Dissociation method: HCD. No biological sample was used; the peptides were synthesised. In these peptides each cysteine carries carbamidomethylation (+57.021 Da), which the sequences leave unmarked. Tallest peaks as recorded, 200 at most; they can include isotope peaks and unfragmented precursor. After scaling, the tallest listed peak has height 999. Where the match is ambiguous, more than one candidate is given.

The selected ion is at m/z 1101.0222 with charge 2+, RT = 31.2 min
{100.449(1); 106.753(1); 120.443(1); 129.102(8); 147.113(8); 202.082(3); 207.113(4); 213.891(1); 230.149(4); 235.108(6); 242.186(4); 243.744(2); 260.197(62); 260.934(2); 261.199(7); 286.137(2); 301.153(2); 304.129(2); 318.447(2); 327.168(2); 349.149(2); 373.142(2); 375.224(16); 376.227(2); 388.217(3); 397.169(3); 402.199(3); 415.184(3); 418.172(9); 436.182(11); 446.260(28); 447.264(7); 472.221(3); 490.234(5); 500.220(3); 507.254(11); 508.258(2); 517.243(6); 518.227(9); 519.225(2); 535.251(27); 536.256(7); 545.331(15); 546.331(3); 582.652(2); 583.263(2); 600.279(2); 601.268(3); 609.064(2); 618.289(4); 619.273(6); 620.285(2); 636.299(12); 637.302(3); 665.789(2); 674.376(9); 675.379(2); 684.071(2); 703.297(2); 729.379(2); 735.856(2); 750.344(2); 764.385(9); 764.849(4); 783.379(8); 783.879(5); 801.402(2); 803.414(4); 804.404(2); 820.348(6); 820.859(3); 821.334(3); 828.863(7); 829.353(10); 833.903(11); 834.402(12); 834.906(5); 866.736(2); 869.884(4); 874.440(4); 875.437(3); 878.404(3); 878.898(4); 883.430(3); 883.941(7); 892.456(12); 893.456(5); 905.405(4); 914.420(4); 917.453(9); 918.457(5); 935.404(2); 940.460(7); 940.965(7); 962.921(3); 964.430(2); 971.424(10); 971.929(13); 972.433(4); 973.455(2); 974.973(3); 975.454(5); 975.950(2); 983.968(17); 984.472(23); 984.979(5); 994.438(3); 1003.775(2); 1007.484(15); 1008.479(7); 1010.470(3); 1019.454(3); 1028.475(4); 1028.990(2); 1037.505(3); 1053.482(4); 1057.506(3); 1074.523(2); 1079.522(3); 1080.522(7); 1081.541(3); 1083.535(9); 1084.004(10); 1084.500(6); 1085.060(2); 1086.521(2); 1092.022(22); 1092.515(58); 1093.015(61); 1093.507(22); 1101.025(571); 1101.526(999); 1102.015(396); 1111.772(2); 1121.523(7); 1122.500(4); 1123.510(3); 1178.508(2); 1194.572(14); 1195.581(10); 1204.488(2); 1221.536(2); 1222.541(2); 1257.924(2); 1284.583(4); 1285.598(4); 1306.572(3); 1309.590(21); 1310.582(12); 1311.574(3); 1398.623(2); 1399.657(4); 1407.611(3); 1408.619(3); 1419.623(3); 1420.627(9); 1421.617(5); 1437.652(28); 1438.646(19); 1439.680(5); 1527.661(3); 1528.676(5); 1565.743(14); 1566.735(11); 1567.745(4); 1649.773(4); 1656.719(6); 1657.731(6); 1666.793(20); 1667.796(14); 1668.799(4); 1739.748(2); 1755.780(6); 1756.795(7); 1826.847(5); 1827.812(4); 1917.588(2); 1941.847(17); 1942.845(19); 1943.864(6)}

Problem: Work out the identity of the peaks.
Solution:
- 147.11: y_1
- 260.20: y_2
- 375.22: y_3
- 446.26: y_4
- 545.33: y_5
- 674.38: y_6
- 803.41: y_7
- 917.45: y_8
- 1080.52: y_9
- 1194.57: y_10
- 1309.59: y_11
- 1437.65: y_12
- 1565.74: y_13
- 783.38: y_13++
- 1666.79: y_14
- 833.90: y_14++
- 883.43: y_15++
- 940.46: y_16++
- 983.97: y_17++
- 1057.51: y_18++
- 235.11: b_2
- 436.18: b_4
- 535.25: b_5
- 636.30: b_6
- 764.39: b_7
- 892.46: b_8
- 1007.48: b_9
- 1121.52: b_10
- 1284.58: b_11
- 1398.62: b_12
- 1527.66: b_13
- 1656.72: b_14
- 828.86: b_14++
- 1755.78: b_15
- 878.40: b_15++
- 1941.85: b_17
- 971.42: b_17++
- 129.10: y_1-H2O
- 242.19: y_2-H2O
- 1419.62: y_12-H2O
- 1420.63: y_12-NH3
- 1649.77: y_14-NH3
- 974.97: y_17-H2O++
- 975.45: y_17-NH3++
- 304.13: b_3-H2O
- 418.17: b_4-H2O
- 517.24: b_5-H2O
- 518.23: b_5-NH3
- 618.29: b_6-H2O
- 619.27: b_6-NH3
- 874.44: b_8-H2O
- 820.35: b_14-NH3++
- 869.88: b_15-NH3++
- 905.41: b_16-NH3++
- 962.92: b_17-NH3++
- 1019.45: b_18-NH3++
- 207.11: a_2
- 507.25: a_5
- 1092.02: prec-H2O++
- 1092.52: prec-NH3++
- 1101.03: prec++
- 202.08: SN internal
- 230.15: TK internal
- 301.15: SNV internal
- 349.15: FSN internal
- 402.20: SNVT internal
- 415.18: EVAD internal
- 261.20: y_2 iso1
- 376.23: y_3 iso1
- 447.26: y_4 iso1
- 508.26: a_5 iso1
- 536.26: b_5 iso1
- 546.33: y_5 iso1
- 637.30: b_6 iso1
- 675.38: y_6 iso1
- 783.88: y_13++ iso1
- 834.40: y_14++ iso1
- 834.91: y_14++ iso2
- 875.44: b_8-H2O iso1
- 893.46: b_8 iso1
- 918.46: y_8 iso1
- 940.97: y_16++ iso1
- 971.93: b_17++ iso1
- 972.43: b_17++ iso2
- 975.95: y_17-NH3++ iso1
- 984.47: y_17++ iso1
- 984.98: y_17++ iso2
- 1008.48: b_9 iso1
- 1093.02: prec-NH3++ iso1
- 1093.51: prec-NH3++ iso2
- 1101.53: prec++ iso1
- 1195.58: y_10 iso1
- 1310.58: y_11 iso1
- 1438.65: y_12 iso1
- 1528.68: b_13 iso1
- 1566.74: y_13 iso1
- 1567.75: y_13 iso2
- 1657.73: b_14 iso1
- 1667.80: y_14 iso1
- 1668.80: y_14 iso2
- 1756.80: b_15 iso1
- 1942.85: b_17 iso1
- 1943.86: b_17 iso2

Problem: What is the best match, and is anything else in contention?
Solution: SFSNVTKQDNYNEEVADLK
Assignment confidence: 99%
Other candidates: none found

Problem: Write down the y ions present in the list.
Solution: y1, y2, y3, y4, y5, y6, y7, y8, y9, y10, y11, y12, y13, y14, y15, y16, y17 and y18.